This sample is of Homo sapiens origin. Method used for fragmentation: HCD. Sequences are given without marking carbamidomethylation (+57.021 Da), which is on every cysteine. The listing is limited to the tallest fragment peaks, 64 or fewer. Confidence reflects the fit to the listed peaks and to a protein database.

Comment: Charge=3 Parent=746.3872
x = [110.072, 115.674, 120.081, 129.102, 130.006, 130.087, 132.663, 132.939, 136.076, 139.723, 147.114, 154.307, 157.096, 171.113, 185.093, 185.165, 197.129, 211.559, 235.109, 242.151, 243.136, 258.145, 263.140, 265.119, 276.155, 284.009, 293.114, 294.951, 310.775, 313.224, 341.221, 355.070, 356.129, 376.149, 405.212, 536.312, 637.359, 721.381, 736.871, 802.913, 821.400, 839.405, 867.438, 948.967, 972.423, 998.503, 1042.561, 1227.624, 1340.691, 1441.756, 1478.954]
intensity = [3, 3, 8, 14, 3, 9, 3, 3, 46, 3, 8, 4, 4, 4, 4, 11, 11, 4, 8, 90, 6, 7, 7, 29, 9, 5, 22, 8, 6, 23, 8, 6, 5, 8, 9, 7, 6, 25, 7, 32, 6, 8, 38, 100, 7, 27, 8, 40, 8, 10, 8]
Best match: AGLVYEYTLGEEKFTFIEK
Posterior probability: 0.99
Molecular formula: C106H157N21O32
Precursor mass error: +4.2 ppm
Bond coverage: 11 of 18
Protein match: T-complex protein 1 subunit zeta (CCT6A, P40227)
Neutral mass: 2236.140 Da
Residues whose order the peaks leave open: A1-L3, G10-F14, F16-I17
Assigned peaks: 147.11 y1 +K, 276.16 y2 +E, 536.31 y4 +FI, 637.36 y5 +T, 1227.62 y10, 1340.69 y11 +L, 1441.76 y12 +T, 721.38 y12^2, 802.91 y13^2 +Y, 867.44 y14^2 +E, 948.97 y15^2 +Y, 998.50 y16^2 +V, 242.15 b3 +AGL, 341.22 b4 +V, 129.10 y1-H2O, 130.09 y1-NH3, 258.15 y2-H2O, 313.22 a4, 171.11 int. GL, 243.14 int. IE, 263.14 int. VY, 265.12 int. YT, 293.11 int. YE, 405.21 int. EKF, 120.08 immonium F, 136.08 immonium Y